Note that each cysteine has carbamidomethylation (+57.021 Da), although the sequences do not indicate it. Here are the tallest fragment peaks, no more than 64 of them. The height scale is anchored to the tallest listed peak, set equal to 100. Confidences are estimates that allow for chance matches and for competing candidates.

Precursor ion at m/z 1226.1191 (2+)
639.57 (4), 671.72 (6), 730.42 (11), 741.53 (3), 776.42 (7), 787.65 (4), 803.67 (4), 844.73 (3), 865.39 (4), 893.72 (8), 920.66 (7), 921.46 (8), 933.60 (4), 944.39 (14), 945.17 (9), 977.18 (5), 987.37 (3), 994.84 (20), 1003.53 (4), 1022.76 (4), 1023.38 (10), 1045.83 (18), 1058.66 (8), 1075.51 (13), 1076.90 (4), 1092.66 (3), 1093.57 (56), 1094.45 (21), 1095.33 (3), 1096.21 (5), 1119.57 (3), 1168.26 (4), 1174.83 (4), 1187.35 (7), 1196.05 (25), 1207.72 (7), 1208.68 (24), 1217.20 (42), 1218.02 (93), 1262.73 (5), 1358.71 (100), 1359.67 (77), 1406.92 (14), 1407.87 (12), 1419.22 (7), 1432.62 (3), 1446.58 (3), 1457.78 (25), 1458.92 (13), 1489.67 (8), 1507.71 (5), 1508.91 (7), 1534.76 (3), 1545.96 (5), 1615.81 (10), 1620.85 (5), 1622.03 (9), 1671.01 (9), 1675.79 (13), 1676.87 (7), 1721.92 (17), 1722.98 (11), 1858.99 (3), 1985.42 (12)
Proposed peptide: IFFANHTYVPSETPAPLVEYR (0.99)
PTMs: none
Molecular formula: C116H167N27O32
Precursor mass error: -1.4 ppm
Intensity explained: 69%
Bonds covered: 11 of 20
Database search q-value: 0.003
Precursor neutral mass: 2450.224 Da
Order not fixed by the main ion series: I1-F2, A4-N5, P10-S11, P14-A15, P16-R21
Annotation:
1358.71 y12
1218.02 p-NH3^2
1359.67 y12+i
1093.57 b9
1217.20 p-H2O^2
1457.78 y13
1094.45 b9+i
1045.83 y9
1721.92 y15
1406.92 b12
944.39 y8
1075.51 b9-H2O
1458.92 y13+i
1675.79 b15
1407.87 b12+i
730.42 b6
1722.98 y15+i
1489.67 b13-H2O
776.42 y6
1676.87 b15+i
1507.71 b13
1096.21 y19^2
1620.85 y14
1174.83 y10
1022.76 y18^2
1858.99 y16

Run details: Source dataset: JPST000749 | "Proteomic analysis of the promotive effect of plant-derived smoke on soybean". Proteolytic enzyme: trypsin. Spectra were acquired on LTQ Orbitrap. Low-resolution MS/MS; allow 0.5 m/z on fragment masses.